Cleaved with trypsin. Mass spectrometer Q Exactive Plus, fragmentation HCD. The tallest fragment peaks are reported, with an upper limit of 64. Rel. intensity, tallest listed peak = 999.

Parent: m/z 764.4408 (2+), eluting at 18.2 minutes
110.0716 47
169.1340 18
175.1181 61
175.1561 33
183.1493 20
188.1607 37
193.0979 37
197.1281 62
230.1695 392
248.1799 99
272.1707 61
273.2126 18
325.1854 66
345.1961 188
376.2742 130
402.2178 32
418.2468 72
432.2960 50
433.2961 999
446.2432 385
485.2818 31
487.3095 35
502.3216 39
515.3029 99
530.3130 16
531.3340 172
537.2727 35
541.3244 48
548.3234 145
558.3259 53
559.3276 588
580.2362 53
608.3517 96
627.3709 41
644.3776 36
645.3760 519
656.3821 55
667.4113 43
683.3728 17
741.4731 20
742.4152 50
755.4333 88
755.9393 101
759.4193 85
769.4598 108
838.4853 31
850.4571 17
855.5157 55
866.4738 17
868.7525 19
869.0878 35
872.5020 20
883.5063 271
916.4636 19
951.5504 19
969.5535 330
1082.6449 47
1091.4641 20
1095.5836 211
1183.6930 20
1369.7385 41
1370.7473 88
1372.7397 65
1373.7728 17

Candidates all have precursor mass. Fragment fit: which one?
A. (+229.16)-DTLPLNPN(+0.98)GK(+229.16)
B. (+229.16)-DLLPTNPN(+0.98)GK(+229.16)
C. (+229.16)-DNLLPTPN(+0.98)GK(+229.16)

Option: A; peptide: (+229.16)-DTLPLNPN(+0.98)GK(+229.16).

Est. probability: 0.99
Fragment matches: 433.2961 (y2), 559.3276 (b3), 645.3760 (y4), 230.1695 (cleaved tag), 446.2432 (b2), 969.5535 (y7), 883.5063 (b6), 1095.5836 (b8), 345.1961 (b1), 531.3340 (a3), 548.3234 (y3), 376.2742 (y1), 769.4598 (b5), 755.9393 (precursor-18(2+) 13C), 755.4333 (precursor-18(2+)), 759.4193 (y5), 418.2468 (a2), 325.1854 (int PLN), 855.5157 (a6), 656.3821 (b4), 1082.6449 (y8), 485.2818 (y7(2+)), 741.4731 (a5), 1183.6930 (y9), 872.5020 (y6), 866.4738 (b6-17), 530.3130 (y3-18)